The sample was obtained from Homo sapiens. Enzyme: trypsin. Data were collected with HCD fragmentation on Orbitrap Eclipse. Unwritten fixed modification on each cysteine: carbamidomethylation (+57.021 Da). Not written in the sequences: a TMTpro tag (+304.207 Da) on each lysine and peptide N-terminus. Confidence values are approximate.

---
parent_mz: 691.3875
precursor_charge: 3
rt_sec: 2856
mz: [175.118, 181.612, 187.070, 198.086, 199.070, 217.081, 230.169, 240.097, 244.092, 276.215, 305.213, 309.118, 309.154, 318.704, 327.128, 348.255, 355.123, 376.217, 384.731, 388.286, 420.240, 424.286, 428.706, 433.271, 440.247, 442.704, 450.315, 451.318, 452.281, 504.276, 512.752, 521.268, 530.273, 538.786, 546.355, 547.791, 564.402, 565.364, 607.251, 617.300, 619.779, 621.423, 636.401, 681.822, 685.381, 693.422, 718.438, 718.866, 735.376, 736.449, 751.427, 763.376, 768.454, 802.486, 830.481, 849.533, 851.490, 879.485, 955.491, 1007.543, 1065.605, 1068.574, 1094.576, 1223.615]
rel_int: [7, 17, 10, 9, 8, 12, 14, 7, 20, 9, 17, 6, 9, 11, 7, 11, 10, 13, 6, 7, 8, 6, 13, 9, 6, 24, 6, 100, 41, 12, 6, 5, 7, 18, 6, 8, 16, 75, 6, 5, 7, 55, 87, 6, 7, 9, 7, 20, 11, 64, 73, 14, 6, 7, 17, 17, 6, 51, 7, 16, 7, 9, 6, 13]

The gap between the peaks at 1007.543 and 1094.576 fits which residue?
Subtraction gives 87.033, which matches the residue mass of serine (S) (87.032).

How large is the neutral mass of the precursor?
(m/z − 1.00728) × 3 = 2071.141 Da.

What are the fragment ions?
451.318 y1; 564.402 y2; 621.423 y3; 736.449 y4; 849.533 y5; 1065.605 y7; 452.281 b1; 565.364 b2; 636.401 b3; 751.427 b4; 879.485 b5; 1007.543 b6; 1094.576 b7; 1223.615 b8; 718.438 y4-H2O; 424.286 a1; 851.490 a5; 685.381 p-H2O+++; 187.070 int. AD; 199.070 int. SE-H2O; 217.081 int. SE; 244.092 int. DQ; 305.213 cleaved tag

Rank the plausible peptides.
{"FLADQQSEIDGLK": 0.99}

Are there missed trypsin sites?
None.